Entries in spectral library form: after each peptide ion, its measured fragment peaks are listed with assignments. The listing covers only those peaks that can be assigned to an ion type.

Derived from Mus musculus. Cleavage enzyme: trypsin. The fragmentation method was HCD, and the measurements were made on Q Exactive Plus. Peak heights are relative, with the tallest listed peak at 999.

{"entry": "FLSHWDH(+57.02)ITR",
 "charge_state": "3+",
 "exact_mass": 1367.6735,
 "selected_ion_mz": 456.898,
 "mzs": [110.071,120.081,175.118,197.103,201.123,225.098,233.164,276.165,341.171,389.249,442.721,511.251,554.766,583.330,698.356,884.435],
 "intensities": [234,999,211,58,50,214,179,52,50,55,55,109,149,163,131,238],
 "ann": ["immonium H","immonium F","y(1)","internal SH-CO","internal LS","internal SH","a(2)","y(2)","y(5)-NH3(2+)","y(3)","y(6)(2+)","y(7)(2+)","y(8)(2+)","y(4)","y(5)","y(6)"]}
Estimated confidence: fairly high, 90%